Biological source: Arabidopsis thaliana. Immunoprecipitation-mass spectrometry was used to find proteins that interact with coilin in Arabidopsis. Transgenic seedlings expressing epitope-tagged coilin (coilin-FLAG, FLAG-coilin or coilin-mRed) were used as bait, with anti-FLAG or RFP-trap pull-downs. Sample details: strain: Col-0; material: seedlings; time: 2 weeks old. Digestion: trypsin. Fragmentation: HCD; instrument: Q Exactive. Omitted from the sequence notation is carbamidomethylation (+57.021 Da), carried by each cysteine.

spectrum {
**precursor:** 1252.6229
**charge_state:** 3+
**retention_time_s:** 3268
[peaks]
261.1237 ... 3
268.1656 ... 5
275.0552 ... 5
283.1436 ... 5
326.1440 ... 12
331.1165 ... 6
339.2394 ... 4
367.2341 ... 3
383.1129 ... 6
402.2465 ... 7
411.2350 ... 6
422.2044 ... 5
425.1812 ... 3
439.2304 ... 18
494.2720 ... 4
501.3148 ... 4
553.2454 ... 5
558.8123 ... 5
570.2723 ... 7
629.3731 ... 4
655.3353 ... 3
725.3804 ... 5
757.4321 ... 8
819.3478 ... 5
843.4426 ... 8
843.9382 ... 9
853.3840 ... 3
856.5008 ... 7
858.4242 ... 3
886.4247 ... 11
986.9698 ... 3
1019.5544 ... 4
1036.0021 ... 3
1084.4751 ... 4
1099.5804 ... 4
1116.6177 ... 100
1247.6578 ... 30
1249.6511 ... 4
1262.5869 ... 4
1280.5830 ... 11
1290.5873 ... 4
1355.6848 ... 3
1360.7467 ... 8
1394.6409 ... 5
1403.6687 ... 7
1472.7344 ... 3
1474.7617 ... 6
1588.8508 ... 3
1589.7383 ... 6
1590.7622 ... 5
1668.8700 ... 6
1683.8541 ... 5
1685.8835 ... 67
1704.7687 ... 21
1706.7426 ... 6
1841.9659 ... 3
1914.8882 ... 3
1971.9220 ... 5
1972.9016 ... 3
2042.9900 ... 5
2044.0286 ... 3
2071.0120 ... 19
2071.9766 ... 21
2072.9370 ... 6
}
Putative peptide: YFNPVGAHPSGYIGEDPLGVPNNLMPYVQQVAVGR, 0.99
Elemental formula: C171H255N45O49S
Monoisotopic mass: 3754.8566 Da
Precursor error: -2.6 ppm
Observed mass: 3754.847 Da
Matched peaks: 1116.6177 is y10; 1685.8835 is y15; 1247.6578 is y11; 1704.7687 is b16; 2071.0120 is b20; 439.2304 is int(PNNL); 326.1440 is int(PNN); 886.4247 is b8; 843.9382 is y15++ M+1; 1360.7467 is y12; 757.4321 is y7; 843.4426 is y15++; 570.2723 is int(PNNLM); 1403.6687 is b13; 402.2465 is y4; 856.5008 is y8; 1668.8700 is y15-NH3; 1589.7383 is b15; 2042.9900 is a20; 283.1436 is a2; 1971.9220 is b19; 268.1656 is int(PLG); 558.8123 is y10++; 1019.5544 is y9; 629.3731 is y6; 501.3148 is y5; 1290.5873 is b12; 1099.5804 is y10-NH3; 1841.9659 is y17; 1914.8882 is b18; 1036.0021 is b20++; 367.2341 is int(PLGV); 858.4242 is a8; 261.1237 is int(PY); 425.1812 is b3